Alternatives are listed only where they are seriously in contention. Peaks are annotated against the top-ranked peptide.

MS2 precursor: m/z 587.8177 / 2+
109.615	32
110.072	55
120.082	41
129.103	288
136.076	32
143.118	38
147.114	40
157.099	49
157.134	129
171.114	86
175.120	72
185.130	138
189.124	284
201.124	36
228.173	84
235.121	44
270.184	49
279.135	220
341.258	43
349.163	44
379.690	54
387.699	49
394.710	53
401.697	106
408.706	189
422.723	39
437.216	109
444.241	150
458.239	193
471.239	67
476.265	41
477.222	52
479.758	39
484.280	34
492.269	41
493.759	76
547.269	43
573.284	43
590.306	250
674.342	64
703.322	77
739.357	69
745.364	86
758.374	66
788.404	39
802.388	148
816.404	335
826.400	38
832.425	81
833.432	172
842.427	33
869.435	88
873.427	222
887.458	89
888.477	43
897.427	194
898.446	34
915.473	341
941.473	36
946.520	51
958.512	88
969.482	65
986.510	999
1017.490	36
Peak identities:
- 189.124: y2 +IG
- 171.114: b2 +IG
- 476.265: b5 +APH
- 590.306: b6 +N
- 816.404: b8 +PE
- 408.706: b8^2
- 915.473: b9 +V
- 458.239: b9^2
- 986.510: b10 +A
- 493.759: b10^2
- 573.284: b6-NH3
- 898.446: b9-NH3
- 969.482: b10-NH3
- 143.118: a2
- 788.404: a8
- 958.512: a10
- 157.134: internal-AI-CO
- 185.130: internal-AI
- 235.121: internal-PH
- 349.163: internal-PHN
- 110.072: immonium H
Interpretation: IGAPHNPEVAIG [99%]
Modifications: none
Precursor mass error: +5.6 ppm
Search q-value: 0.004
Termini: one end was not made by the enzyme

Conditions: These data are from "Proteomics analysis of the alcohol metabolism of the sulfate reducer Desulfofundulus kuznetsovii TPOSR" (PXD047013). The analysed material came from Desulfofundulus sp. TPOSR. Experimental condition: strain: TPOSR (DSM 110707); genome: GCF_011393055.1; material: cells; treatment: methanol (20 mM) as electron donor; time: mid-exponential phase. Peptides were generated by digestion with trypsin. Fragmentation: HCD; instrument: Orbitrap Exploris 480.